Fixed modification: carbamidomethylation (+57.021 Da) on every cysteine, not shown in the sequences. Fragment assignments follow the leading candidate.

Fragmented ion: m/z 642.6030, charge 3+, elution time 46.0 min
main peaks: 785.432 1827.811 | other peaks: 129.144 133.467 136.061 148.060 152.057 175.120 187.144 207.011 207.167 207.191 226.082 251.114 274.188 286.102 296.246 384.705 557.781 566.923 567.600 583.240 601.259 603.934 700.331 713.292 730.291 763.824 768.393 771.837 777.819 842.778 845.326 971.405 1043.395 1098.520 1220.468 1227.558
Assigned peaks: [(785.432, "y(6)"), (1227.558, "y(10)-98"), (274.188, "y(2)"), (601.259, "b(5)"), (175.120, "y(1)"), (1098.520, "y(9)-98"), (771.837, "y(13)-98^2"), (768.393, "y(6)-17"), (713.292, "b(12)-98^2"), (845.326, "b(7)"), (1043.395, "b(9)-98"), (384.705, "y(6)-17^2"), (777.819, "b(13)-98^2"), (583.240, "b(5)-18")]
Assignment: EREADEDS[Phospho]EPEREVR
Posterior probability: 99%
Modified residues: phosphorylation on S8 | Chemical formula: C72H117N24O36P | Precursor error: +3.7 ppm | Matched intensity: 35% | Bonds covered: 5 of 14 | From protein: Ubiquitin carboxyl-terminal hydrolase 39 (Usp39, Q3TIX9) | Residues: 74-88

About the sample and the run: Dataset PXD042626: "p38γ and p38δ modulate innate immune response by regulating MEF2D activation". Organism: Mus musculus. Protein digestion was performed with trypsin. For these measurements the instrument was Q Exactive HF.